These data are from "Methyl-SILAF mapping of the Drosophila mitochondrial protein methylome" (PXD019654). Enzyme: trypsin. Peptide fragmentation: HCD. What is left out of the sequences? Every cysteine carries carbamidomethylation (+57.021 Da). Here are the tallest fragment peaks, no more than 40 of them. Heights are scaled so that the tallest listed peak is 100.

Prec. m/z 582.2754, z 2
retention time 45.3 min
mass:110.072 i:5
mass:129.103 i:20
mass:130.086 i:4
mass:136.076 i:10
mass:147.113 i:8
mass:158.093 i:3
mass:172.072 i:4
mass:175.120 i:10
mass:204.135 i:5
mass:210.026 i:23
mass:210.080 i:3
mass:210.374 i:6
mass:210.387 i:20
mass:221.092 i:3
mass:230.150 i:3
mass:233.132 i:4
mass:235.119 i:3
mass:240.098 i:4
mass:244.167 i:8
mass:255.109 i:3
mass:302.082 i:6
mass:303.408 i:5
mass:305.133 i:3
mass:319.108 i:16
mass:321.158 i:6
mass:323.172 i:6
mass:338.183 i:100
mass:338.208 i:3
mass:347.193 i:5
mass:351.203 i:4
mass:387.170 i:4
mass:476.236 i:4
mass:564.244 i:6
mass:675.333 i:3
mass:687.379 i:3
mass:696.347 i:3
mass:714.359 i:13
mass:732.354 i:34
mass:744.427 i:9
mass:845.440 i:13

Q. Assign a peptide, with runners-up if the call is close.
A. GNM[+15.9949]IGAQEAEK
Estimated probability: 99%

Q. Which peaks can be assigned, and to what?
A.
732.354: y7
129.103: y1-H2O
319.108: b3
845.440: y8
147.113: y1
302.082: b3-NH3
347.193: y3
130.086: y1-NH3
172.072: b2
476.236: y4
675.333: y6
255.109: b3-CH4SO

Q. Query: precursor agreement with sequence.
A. Computed m/z 582.2717, giving +6.4 ppm error.

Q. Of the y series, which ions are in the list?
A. y1, y3, y4, y6, y7 and y8.